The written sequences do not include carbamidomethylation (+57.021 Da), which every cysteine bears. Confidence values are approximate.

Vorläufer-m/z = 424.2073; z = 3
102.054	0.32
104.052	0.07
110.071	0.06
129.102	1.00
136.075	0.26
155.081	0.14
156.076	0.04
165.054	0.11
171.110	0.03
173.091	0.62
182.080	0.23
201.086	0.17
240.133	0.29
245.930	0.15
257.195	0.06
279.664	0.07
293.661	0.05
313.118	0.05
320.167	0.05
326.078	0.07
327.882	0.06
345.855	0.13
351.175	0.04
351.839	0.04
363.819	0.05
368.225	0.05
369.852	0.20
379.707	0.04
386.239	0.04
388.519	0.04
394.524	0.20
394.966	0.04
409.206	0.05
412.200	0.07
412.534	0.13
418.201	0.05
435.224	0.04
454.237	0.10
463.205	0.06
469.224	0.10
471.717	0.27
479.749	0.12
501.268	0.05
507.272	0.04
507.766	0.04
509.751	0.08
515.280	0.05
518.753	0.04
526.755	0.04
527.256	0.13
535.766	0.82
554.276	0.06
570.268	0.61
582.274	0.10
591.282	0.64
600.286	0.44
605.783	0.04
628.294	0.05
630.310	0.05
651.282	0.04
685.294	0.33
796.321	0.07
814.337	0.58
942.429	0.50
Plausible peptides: {"AEKKEDTRMY": 0.99}
Modifications: none
Chemical formula: C53H87N15O19S
Calculated monoisotopic mass: 1269.6023 Da
Share of listed intensity explained: 65%
Source protein: Microsomal triglyceride transfer protein large subunit (MTTP, P55157)
Protein positions: 464-473
Residues the ladder does not order: none
Peak identities: imm. E at 102.054; imm. M at 104.052; imm. Y at 136.075; a2 at 173.091; y1 at 182.080; b2 at 201.086; int KK at 257.195; b5++ at 293.661; y2 at 313.118; b6++ at 351.175; int EKK-H2O at 368.225; int EKK at 386.239; prec-H2O+++ at 418.201; y7-NH3++ at 463.205; y3 at 469.224; y7++ at 471.717; b8++ at 479.749; int KKED at 501.268; int EKKE at 515.280; y8-H2O++ at 526.755; y8-NH3++ at 527.256; y8++ at 535.766; y4 at 570.268; y9-H2O++ at 591.282; y9++ at 600.286; y5 at 685.294; y6-H2O at 796.321; y6 at 814.337; y7 at 942.429

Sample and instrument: Sample origin: Homo sapiens. MS/MS fragmentation: HCD.